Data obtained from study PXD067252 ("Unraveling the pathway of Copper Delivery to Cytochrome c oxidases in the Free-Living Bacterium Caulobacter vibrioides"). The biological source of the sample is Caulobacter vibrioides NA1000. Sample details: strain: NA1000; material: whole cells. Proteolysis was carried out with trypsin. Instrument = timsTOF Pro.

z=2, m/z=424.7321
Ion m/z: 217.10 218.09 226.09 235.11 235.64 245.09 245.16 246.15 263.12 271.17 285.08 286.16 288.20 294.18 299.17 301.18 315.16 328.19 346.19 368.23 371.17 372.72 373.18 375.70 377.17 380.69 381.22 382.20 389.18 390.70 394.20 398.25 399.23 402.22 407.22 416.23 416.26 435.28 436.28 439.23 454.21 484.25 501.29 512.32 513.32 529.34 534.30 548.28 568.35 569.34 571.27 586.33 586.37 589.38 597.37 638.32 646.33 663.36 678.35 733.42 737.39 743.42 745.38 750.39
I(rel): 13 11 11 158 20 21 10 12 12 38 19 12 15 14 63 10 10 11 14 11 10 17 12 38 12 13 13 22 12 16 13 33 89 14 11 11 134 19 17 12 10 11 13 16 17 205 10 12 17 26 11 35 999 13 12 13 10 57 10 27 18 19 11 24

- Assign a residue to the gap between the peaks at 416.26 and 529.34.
  Gap 113.08: leucine or isoleucine (L/I), residue mass 113.08.

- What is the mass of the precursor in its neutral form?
  847.450 Da [(m/z − 1.00728) × 2].

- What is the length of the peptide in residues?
  Its length is 7 residues.

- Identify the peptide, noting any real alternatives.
  DFGLQLR
Confidence: 90%

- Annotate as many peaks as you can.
  235.11,a2
245.09,b2-H2O
271.17,y2-NH3
288.20,y2
299.17,internal GLQ
398.25,y3-H2O
399.23,y3-NH3
416.23,precursor-NH3++
416.26,y3
512.32,y4-NH3
529.34,y4
569.34,y5-NH3
586.37,y5
733.42,y6

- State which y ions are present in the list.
  y2, y3, y4, y5 and y6.

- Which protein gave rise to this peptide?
  Small ribosomal subunit protein uS4 (rpsD, B8H053), residues 47 to 53.